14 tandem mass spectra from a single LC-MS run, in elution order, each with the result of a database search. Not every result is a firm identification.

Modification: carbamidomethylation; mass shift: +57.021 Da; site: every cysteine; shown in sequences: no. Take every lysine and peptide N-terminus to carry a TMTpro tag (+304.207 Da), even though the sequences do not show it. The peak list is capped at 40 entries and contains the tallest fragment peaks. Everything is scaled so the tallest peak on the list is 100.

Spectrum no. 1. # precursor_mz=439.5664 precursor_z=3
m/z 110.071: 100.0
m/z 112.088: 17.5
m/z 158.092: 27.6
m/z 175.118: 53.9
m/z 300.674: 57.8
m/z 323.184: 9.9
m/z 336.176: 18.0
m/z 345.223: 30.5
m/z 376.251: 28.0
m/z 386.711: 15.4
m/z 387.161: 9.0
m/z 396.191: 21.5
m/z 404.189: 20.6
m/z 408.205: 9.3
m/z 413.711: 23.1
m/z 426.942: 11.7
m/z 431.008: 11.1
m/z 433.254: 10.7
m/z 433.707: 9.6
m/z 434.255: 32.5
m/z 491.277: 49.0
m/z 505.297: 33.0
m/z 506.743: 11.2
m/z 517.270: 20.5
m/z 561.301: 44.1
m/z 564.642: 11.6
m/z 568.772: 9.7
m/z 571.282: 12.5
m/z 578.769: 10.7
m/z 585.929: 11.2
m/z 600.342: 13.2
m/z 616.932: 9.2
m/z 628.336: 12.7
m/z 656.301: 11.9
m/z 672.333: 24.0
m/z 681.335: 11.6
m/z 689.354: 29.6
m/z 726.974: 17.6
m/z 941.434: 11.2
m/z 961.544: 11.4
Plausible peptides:
1) EGHQSEGLR, 99%
Backbone bonds with an ion: 6 of 8
Organism: Homo sapiens
Precursor neutral mass: 1315.677 Da
Marked peaks: 110.07 [imm. H]; 112.09 [imm. R-NH3]; 158.09 [y1-NH3]; 175.12 [y1]; 336.18 [y6-H2O^2]; 345.22 [y3]; 413.71 [y7^2]; 433.71 [y8-NH3^2]; 434.26 [b1]; 491.28 [b2]; 561.30 [y5]; 600.34 [a3]; 628.34 [b3]; 672.33 [y6-NH3]; 689.35 [y6]

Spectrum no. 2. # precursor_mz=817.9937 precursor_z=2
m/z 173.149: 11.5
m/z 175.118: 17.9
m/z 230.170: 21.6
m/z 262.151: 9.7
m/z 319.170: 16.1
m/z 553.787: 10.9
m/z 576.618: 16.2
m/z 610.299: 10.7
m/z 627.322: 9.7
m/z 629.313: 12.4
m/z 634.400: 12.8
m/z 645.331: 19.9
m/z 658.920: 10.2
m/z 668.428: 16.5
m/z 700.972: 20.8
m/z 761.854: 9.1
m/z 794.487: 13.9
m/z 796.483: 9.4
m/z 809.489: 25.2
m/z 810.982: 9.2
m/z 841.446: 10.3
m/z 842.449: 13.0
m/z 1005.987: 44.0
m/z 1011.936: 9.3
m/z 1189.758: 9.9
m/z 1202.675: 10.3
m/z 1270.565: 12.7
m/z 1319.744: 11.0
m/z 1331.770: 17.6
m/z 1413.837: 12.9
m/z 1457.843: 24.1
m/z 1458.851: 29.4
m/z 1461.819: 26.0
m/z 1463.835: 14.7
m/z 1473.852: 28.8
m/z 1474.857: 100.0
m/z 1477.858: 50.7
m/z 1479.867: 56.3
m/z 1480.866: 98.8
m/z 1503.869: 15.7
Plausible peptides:
1) GKPVPTQGSR, 90%
Backbone bonds with an ion: 5 of 9
Organism: Homo sapiens
Precursor neutral mass: 1633.973 Da
Marked peaks: 175.12 [y1]; 262.15 [y2]; 319.17 [y3]; 627.32 [y6-H2O]; 645.33 [y6]; 658.92 [b7^2]; 809.49 [parent-NH3^2]; 841.45 [y8]

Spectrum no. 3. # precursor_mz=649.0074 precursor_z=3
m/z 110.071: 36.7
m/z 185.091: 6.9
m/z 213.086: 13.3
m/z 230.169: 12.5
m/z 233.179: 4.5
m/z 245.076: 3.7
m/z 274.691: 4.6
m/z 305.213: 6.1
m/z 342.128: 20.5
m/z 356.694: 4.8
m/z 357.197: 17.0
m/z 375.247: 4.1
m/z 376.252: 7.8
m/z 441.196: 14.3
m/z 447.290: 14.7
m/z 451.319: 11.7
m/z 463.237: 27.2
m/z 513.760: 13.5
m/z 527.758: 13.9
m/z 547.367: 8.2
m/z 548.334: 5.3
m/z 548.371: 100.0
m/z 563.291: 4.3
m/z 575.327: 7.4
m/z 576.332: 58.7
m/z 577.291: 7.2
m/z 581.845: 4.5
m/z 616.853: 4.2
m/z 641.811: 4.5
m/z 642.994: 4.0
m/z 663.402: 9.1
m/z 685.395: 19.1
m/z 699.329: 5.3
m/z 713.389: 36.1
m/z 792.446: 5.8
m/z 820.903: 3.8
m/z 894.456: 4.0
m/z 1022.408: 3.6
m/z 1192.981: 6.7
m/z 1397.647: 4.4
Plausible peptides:
1) IM[Oxidation]LNCWSGDPK, 90%
Backbone bonds with an ion: 4 of 10
Organism: Homo sapiens
Precursor neutral mass: 1944.000 Da
Marked peaks: 274.69 [y2^2]; 305.21 [intact tag]; 451.32 [y1]; 548.37 [y2]; 577.29 [y7^2]; 663.40 [y3]; 792.45 [b4]; 1397.65 [b9]

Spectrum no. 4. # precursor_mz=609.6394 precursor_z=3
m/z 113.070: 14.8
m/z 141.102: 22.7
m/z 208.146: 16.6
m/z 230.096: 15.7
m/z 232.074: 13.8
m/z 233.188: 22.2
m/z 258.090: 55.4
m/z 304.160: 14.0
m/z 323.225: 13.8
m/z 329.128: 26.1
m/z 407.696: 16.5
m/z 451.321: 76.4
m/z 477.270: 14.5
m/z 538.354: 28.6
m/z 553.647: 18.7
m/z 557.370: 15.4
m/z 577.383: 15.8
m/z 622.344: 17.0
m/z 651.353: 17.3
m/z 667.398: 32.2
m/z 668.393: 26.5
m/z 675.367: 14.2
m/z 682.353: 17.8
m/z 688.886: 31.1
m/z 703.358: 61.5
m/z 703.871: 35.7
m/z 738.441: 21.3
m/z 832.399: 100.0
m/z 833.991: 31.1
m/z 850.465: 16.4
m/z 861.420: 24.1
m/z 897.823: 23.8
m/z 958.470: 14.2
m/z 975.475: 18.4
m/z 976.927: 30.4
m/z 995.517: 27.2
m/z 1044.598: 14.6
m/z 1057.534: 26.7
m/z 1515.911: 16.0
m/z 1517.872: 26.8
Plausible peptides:
1) DGPEEPCAESK, 99%
Backbone bonds with an ion: 7 of 10
Organism: Homo sapiens
Precursor neutral mass: 1825.896 Da
Marked peaks: 329.13 [internal PCA]; 451.32 [y1]; 477.27 [b2]; 538.35 [y2]; 667.40 [y3]; 675.37 [a4]; 703.36 [b4]; 738.44 [y4]; 832.40 [b5]; 995.52 [y6]

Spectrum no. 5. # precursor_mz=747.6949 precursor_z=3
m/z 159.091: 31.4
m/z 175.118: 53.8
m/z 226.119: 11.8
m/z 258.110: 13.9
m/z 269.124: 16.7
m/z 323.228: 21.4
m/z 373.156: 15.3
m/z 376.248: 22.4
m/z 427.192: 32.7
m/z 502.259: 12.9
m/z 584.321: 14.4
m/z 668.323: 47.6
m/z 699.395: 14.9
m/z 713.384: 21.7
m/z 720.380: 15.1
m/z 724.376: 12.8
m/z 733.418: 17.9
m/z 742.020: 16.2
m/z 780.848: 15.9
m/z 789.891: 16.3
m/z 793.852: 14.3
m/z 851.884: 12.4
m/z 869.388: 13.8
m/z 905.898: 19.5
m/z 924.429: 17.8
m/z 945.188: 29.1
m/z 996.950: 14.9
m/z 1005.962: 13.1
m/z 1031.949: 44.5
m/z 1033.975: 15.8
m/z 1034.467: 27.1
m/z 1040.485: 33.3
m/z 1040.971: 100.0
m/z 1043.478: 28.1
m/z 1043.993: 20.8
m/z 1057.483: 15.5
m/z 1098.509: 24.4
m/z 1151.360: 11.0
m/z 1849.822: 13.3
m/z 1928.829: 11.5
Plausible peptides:
1) AEQRDGSEASLEWSSER, 60%
Precursor neutral mass: 2240.063 Da
Marked peaks: 159.09 [imm. W]; 175.12 [y1]; 376.25 [b1]; 668.32 [b10^2]; 742.02 [parent-NH3^3]; 924.43 [y16-H2O^2]; 1033.98 [b16^2]; 1034.47 [b16^2 iso1]

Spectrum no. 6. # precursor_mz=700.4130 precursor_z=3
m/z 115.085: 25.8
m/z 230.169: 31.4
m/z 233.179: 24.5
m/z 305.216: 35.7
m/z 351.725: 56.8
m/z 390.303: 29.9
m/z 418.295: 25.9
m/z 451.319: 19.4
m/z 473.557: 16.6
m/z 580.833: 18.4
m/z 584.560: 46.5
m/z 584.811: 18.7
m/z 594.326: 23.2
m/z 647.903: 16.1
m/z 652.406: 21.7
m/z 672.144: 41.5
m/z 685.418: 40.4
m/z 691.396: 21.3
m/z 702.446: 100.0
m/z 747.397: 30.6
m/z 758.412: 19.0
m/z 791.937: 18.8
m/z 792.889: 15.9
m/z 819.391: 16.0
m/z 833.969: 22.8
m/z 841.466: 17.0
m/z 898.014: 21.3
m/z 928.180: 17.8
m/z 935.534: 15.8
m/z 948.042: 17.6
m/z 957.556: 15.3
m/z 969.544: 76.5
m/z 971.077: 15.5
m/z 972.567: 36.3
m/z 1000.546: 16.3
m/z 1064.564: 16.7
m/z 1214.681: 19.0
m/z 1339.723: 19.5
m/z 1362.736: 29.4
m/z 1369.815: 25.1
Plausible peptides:
1) IGTPTRPCPLPPGK, 90%
Backbone bonds with an ion: 4 of 13
Organism: Homo sapiens
Precursor neutral mass: 2098.217 Da
Marked peaks: 351.73 [y4^2]; 390.30 [a1]; 418.30 [b1]; 451.32 [y1]; 594.33 [b8^2]; 685.42 [y4-NH3]; 702.45 [y4]; 841.47 [y13^2]

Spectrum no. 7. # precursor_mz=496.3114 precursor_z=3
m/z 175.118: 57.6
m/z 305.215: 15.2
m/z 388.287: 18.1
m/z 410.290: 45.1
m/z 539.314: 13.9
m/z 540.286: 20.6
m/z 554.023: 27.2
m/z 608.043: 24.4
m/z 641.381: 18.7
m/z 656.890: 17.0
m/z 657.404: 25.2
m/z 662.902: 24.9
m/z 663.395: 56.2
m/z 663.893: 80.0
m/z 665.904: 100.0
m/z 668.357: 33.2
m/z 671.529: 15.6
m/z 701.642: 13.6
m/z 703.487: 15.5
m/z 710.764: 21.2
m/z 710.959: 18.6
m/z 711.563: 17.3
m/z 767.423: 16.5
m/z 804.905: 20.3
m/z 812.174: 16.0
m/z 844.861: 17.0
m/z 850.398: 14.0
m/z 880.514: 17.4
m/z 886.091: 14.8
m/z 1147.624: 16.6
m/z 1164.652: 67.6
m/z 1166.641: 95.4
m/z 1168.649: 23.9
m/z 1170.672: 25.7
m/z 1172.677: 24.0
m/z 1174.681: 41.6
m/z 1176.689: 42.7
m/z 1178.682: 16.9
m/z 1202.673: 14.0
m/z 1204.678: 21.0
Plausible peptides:
1) FSEVLKR, 95%
Backbone bonds with an ion: 5 of 6
Organism: Homo sapiens
Precursor neutral mass: 1485.912 Da
Marked peaks: 175.12 [y1]; 305.22 [intact tag]; 410.29 [y4^2]; 539.31 [b2]; 668.36 [b3]; 767.42 [b4]; 880.51 [b5]

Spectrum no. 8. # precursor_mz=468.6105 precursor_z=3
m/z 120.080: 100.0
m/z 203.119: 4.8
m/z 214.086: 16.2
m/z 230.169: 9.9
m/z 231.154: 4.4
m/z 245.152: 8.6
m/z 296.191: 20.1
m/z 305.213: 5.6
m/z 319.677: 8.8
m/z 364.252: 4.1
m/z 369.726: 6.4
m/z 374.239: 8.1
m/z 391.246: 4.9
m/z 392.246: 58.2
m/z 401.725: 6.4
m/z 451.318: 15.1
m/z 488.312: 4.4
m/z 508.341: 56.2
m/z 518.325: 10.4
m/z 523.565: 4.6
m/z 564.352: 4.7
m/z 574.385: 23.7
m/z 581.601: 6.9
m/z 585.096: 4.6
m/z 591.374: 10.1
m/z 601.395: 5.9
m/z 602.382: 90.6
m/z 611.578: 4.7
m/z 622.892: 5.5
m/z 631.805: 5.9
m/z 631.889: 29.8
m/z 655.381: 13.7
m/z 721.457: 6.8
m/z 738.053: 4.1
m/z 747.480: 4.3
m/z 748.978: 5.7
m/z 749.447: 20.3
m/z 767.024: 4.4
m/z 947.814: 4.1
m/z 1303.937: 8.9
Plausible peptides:
1) SPLFM[Oxidation]GK, 99%
Backbone bonds with an ion: 5 of 6
Organism: Homo sapiens
Precursor neutral mass: 1402.810 Da
Marked peaks: 120.08 [imm. F]; 305.21 [intact tag]; 319.68 [y3-NH3^2]; 364.25 [a1]; 369.73 [y4-CH4SO^2]; 392.25 [b1]; 401.73 [y4^2]; 451.32 [y1]; 508.34 [y2]; 574.39 [a3]; 591.37 [y3-CH4SO]; 602.38 [b3]; 655.38 [y3]; 721.46 [a4]; 749.45 [b4]

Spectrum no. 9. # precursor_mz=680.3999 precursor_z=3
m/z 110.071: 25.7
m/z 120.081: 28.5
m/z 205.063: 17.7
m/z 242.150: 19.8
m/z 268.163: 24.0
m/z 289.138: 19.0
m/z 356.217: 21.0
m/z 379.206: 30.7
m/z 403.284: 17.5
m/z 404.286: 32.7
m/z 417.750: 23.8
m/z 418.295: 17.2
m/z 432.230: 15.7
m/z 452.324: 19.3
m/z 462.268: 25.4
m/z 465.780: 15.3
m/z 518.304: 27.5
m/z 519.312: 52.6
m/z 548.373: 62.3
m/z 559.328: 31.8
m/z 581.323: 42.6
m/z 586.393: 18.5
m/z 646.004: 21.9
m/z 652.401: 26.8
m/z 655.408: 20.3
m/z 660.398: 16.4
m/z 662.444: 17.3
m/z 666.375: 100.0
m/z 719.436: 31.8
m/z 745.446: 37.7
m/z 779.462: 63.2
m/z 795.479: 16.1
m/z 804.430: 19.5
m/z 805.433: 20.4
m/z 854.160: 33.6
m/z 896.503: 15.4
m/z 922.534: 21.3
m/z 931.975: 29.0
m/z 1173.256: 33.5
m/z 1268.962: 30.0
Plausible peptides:
1) VDFILQPLGM[Oxidation]GPK, 98%
Backbone bonds with an ion: 6 of 12
Organism: Homo sapiens
Precursor neutral mass: 2038.178 Da
Marked peaks: 120.08 [imm. F]; 268.16 [internal PLG]; 404.29 [b1]; 519.31 [b2]; 548.37 [y2]; 666.38 [b3]; 779.46 [b4]; 922.53 [y6]

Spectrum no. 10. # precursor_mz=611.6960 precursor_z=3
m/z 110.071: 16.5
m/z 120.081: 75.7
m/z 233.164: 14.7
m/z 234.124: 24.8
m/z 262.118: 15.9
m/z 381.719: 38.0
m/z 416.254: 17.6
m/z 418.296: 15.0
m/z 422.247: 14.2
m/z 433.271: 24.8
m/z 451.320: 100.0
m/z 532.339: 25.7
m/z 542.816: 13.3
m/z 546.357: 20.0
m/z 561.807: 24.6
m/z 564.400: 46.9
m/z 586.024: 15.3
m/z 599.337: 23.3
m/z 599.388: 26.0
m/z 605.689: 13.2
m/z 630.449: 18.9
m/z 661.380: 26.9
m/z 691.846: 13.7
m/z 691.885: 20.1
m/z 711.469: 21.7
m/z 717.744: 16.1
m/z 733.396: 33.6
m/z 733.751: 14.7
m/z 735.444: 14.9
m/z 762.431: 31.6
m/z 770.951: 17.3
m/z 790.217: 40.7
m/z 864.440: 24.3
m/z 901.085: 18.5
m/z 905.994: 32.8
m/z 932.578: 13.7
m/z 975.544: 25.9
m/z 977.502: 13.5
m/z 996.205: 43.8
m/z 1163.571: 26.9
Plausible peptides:
1) QLDTVNFFLK, 99%
Backbone bonds with an ion: 8 of 9
Organism: Homo sapiens
Precursor neutral mass: 1832.066 Da
Marked peaks: 120.08 [imm. F]; 433.27 [b1]; 451.32 [y1]; 546.36 [b2]; 564.40 [y2]; 605.69 [parent-H2O^3]; 661.38 [b3]; 711.47 [y3]; 762.43 [b4]; 975.54 [b6]

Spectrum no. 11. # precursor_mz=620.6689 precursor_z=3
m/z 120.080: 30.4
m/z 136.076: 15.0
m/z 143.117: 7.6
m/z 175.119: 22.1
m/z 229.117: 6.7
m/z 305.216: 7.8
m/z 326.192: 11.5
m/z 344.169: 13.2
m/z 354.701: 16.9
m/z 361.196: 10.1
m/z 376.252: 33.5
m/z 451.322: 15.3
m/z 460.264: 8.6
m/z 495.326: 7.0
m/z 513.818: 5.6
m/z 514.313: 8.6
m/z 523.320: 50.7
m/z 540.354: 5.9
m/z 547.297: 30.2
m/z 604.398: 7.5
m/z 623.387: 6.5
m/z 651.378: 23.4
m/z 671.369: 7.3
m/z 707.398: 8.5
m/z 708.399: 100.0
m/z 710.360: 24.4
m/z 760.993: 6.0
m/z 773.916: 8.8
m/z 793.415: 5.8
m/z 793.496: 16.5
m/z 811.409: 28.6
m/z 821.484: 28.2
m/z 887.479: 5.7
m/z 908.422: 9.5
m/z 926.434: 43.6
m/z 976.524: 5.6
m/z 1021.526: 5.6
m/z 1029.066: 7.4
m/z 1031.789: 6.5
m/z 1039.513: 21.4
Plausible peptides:
1) AFQGLLDTYSVWR, 99%
Backbone bonds with an ion: 12 of 12
Organism: Homo sapiens
Precursor neutral mass: 1858.985 Da
Marked peaks: 120.08 [imm. F]; 136.08 [imm. Y]; 175.12 [y1]; 229.12 [internal LD]; 305.22 [intact tag]; 344.17 [y2-NH3]; 361.20 [y2]; 376.25 [b1]; 460.26 [y3]; 495.33 [a2]; 523.32 [b2]; 547.30 [y4]; 623.39 [a3]; 651.38 [b3]; 708.40 [b4]; 710.36 [y5]; 811.41 [y6]; 821.48 [b5]; 908.42 [y7-H2O]; 926.43 [y7]; 1039.51 [y8]

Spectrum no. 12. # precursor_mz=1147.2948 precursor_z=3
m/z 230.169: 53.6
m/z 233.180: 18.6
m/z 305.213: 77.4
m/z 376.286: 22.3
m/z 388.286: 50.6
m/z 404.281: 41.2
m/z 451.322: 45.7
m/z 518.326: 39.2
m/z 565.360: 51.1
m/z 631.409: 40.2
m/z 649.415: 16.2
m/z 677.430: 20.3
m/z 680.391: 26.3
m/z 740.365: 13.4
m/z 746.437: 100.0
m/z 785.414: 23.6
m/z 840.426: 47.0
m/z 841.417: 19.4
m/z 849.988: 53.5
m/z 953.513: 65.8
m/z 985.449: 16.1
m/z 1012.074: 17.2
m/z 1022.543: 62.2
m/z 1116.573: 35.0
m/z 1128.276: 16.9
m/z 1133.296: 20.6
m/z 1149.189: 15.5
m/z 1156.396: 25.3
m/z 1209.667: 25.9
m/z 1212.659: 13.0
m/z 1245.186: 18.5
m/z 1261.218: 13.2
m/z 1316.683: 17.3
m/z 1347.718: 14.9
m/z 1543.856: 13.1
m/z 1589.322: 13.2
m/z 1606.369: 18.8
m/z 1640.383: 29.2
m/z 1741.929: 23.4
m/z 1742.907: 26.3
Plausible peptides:
1) VNIDFEPFKPINTSLYLCDNK, 99%
Backbone bonds with an ion: 14 of 20
Organism: Homo sapiens
Precursor neutral mass: 3438.863 Da
Marked peaks: 305.21 [intact tag]; 376.29 [a1]; 404.28 [b1]; 451.32 [y1]; 518.33 [b2]; 565.36 [y2]; 631.41 [b3]; 677.43 [internal PFK]; 680.39 [y3]; 746.44 [b4]; 840.43 [y4]; 849.99 [b9^2]; 953.51 [y5]; 1012.07 [b12^2]; 1022.54 [b6]; 1116.57 [y6]; 1209.67 [y15^2]; 1316.68 [y8]; 1347.72 [y17^2]; 1741.93 [y12]

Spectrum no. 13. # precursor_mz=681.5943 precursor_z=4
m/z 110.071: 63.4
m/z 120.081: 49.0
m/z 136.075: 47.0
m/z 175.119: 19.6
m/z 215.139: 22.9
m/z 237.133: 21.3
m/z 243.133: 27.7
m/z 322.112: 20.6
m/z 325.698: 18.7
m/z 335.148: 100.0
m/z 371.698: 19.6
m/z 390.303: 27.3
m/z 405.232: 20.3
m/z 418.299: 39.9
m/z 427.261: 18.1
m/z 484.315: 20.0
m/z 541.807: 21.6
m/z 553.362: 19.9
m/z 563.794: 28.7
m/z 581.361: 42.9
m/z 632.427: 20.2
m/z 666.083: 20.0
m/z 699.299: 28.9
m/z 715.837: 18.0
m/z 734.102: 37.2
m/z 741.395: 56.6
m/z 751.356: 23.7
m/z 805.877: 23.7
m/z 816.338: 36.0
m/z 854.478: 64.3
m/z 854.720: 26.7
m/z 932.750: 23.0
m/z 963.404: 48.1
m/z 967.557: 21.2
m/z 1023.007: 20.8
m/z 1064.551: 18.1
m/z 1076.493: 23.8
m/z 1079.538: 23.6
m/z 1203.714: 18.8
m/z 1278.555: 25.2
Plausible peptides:
1) LYCLIEIVHSDLFTQHDCR, 99%
Backbone bonds with an ion: 11 of 18
Organism: Homo sapiens
Precursor neutral mass: 2722.348 Da
Marked peaks: 110.07 [imm. H]; 120.08 [imm. F]; 136.08 [imm. Y]; 175.12 [y1]; 215.14 [internal IE-CO]; 237.13 [internal VH]; 243.13 [internal IE]; 335.15 [y2]; 390.30 [a1]; 418.30 [b1]; 553.36 [a2]; 581.36 [b2]; 699.30 [y11-H2O^2]; 741.40 [b3]; 805.88 [y13-NH3^2]; 816.34 [y6]; 854.48 [b4]; 963.40 [y7]; 967.56 [b5]; 1076.49 [y8]; 1278.56 [y10]

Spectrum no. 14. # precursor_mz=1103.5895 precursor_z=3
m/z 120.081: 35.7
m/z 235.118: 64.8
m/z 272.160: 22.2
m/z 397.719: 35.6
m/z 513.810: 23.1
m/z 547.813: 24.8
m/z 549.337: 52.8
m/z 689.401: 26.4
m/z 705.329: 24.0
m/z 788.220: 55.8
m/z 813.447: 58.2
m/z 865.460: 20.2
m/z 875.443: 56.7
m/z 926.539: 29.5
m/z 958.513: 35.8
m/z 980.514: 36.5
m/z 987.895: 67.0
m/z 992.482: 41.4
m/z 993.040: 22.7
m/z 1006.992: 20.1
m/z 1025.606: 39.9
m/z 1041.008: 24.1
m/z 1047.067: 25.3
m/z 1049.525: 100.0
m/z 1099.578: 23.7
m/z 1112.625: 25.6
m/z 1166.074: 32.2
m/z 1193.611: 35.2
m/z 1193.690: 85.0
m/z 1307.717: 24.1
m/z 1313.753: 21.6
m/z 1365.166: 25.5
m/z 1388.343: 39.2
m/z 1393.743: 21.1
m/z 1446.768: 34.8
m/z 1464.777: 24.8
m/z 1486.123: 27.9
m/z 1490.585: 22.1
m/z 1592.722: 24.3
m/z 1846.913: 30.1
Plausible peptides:
1) IMYTLVSVPHGNDIASLFELDATTLQR, 90%
Backbone bonds with an ion: 10 of 26
Organism: Homo sapiens
Precursor neutral mass: 3307.747 Da
Marked peaks: 120.08 [imm. F]; 235.12 [internal PH]; 272.16 [internal IAS]; 549.34 [b2]; 689.40 [y6]; 813.45 [b4]; 926.54 [b5]; 958.51 [b15^2]; 992.48 [y18-NH3^2]; 993.04 [b16-H2O^2]; 1025.61 [b6]; 1041.01 [y19-NH3^2]; 1049.53 [y19^2]; 1112.63 [b7]; 1193.61 [y10]; 1193.69 [b8-H2O]; 1393.74 [y12]; 1446.77 [y13-H2O]; 1464.78 [y13]; 1846.91 [y17-NH3]

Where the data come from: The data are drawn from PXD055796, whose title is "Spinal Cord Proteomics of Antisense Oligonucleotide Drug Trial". Source species: Homo sapiens. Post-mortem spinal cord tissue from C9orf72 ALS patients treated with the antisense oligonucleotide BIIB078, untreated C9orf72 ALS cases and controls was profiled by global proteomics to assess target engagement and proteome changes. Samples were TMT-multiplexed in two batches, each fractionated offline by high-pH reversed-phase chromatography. The sample: run type: fraction series; material: spinal cord tissue; extract: high-pH reversed-phase peptide fraction; fraction: 25. The digest was prepared with trypsin. Mass spectrometer Orbitrap Astral, fragmentation HCD.